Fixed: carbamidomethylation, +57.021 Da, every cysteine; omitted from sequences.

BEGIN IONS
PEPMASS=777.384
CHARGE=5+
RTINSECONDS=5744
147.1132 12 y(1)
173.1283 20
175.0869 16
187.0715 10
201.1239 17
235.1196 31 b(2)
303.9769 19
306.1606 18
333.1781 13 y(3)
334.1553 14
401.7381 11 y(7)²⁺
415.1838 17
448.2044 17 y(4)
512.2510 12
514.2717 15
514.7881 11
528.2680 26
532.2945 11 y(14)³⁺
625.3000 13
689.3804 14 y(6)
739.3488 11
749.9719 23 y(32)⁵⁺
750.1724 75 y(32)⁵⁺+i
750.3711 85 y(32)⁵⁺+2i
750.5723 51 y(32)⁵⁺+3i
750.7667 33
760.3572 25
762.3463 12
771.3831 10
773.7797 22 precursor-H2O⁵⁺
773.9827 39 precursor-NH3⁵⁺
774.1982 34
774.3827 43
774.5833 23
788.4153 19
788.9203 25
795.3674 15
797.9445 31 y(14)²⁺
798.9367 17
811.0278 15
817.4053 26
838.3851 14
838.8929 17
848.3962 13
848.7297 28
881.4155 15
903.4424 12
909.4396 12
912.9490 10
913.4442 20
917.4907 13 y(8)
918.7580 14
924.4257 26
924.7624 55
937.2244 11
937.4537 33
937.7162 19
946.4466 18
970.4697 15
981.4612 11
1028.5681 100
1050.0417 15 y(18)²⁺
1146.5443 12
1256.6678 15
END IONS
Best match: HPPEDGKPNYLNCYVYGFHPPQIEIDLLKN[+0.9840]GEK
ID confidence: fairly confident
PTMs: deamidation on N30 | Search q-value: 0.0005 | Measured neutral mass: 3881.884 Da | Order not fixed by the main ion series: P3-V15, Y16-H19, P20-I25, L28-K29, G31-E32

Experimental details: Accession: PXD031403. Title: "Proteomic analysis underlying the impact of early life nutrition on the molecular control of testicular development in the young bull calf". Source organism: Bos taurus. Sample conditions: material: testes parenchyma. Protein digestion was performed with trypsin. These are HCD spectra acquired on Q Exactive.